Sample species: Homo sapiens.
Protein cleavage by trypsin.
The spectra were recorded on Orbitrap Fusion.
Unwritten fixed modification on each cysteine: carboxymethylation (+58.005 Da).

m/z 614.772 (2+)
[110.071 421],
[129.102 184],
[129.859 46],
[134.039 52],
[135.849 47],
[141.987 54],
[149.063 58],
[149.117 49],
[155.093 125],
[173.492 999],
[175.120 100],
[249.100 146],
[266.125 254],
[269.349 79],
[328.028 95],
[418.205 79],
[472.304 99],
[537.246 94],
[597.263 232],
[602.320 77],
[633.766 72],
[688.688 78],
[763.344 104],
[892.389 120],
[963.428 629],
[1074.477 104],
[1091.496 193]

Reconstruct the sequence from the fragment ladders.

Precursor (2+) at m/z 614.772: neutral mass 1227.529 Da.

Reading the y ions from the C-terminus, with water plus a proton (19.018) as the start:
y1 175.120: +156.102 = R
y3 418.205: +243.085 = a gap consistent with D + Q, or E + N, or G + W
y5 602.320: +184.115 = a gap consistent with A + L/I
y6 763.344: +161.024 = C(+58.01)
y7 892.389: +129.045 = E
y8 963.428: +71.039 = A
y9 1091.496: +128.068 = Q
End of the y ladder to MH+: 137.04 = H

Result: HQAEC<gap 184.115><gap 243.085>R, incomplete where a mass is shown.

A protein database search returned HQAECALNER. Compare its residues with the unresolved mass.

184.115 Da is AL, whose residues add up to 184.121.
243.085 Da is NE, whose residues add up to 243.086.
Total: 1227.530 Da calculated, 1227.529 Da from the precursor.

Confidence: confident
Identified fragments:
963.428  y8
110.071  imm. H
266.125  b2
1091.496  y9
249.100  b2-NH3
892.389  y7
1074.477  y9-NH3
763.344  y6
175.120  y1
537.246  y9-H2O 2+
418.205  y3
602.320  y5